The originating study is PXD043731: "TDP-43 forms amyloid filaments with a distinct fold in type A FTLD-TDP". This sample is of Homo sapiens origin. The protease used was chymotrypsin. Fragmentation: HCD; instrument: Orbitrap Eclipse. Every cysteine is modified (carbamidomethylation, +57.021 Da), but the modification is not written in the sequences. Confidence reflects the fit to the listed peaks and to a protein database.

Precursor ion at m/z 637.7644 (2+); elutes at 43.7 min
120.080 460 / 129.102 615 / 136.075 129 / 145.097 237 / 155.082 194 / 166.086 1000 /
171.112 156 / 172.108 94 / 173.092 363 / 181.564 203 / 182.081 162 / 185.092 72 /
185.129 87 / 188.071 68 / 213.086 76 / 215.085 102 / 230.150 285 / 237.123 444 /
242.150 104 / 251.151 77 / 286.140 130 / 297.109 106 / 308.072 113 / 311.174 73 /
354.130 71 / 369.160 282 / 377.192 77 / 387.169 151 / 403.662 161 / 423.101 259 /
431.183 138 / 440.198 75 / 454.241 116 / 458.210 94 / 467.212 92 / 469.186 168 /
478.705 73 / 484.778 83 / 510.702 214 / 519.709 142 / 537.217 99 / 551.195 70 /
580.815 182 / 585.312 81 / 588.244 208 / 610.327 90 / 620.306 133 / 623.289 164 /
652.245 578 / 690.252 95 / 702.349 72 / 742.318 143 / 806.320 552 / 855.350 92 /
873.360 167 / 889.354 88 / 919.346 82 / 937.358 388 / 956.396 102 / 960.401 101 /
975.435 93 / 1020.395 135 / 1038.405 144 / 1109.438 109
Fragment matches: 166.09 is y1 +F, 237.12 is y2 +A, 623.29 is y6, 230.15 is b2 +TK, 377.19 is b3 +M[+15.9949], 537.22 is b4 +C, 652.25 is b5 +D, 806.32 is b7 +PG, 403.66 is b7^2, 937.36 is b8 +M, 469.19 is b8^2, 1038.41 is b9 +T, 519.71 is b9^2, 1109.44 is b10 +A, 588.24 is b5-64, 742.32 is b7-64, 873.36 is b8-64, 919.35 is b8-18, 1020.40 is b9-18, 510.70 is b9-18^2, 145.10 is internal TA-28, 155.08 is internal PG, 173.09 is internal TA, 185.09 is internal DP-28, 213.09 is internal DP, 308.07 is internal M[+15.9949]C, 387.17 is internal PGMT, 423.10 is internal M[+15.9949]CD, 458.21 is internal PGMTA, 551.20 is internal KM[+15.9949]CD, 120.08 is immonium F
Candidates:
- TKM[+15.9949]CDPGMTAF	99%
Mods: oxidation on M3
Calculated mass: 1273.5141 Da
Matched intensity: 64%
Measured neutral mass: 1273.514 Da